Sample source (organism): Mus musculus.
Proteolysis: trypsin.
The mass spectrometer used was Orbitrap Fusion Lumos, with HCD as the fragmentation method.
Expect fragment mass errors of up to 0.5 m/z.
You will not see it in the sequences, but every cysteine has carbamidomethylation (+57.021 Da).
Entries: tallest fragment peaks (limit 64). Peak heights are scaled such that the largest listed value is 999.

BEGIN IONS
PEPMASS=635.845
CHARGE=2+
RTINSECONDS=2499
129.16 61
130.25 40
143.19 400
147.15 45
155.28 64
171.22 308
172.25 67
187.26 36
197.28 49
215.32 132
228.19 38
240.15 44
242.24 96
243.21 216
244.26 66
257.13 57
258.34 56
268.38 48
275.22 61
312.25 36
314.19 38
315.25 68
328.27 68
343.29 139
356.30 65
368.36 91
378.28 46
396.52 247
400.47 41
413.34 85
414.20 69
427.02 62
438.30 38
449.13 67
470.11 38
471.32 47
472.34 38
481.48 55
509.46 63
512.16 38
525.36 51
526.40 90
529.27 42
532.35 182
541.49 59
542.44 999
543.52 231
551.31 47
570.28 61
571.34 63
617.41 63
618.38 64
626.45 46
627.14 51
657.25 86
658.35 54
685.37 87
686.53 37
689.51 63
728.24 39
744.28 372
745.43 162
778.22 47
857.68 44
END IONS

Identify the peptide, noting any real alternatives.
NGQLISDWIPK
Confidence: 85%

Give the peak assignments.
[(129.16, "y1-H2O"), (147.15, "y1"), (244.26, "y2"), (413.34, "b4"), (509.46, "b5-NH3"), (526.40, "b5")]

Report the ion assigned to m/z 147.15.
The signal at m/z 147.15 is annotated y1: the last residue (K), charge 1+.

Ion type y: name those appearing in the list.
y1 and y2.

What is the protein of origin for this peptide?
Telomerase protein component 1 (Tep1, P97499), residues 1284 to 1294.

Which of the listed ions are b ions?
b4 and b5.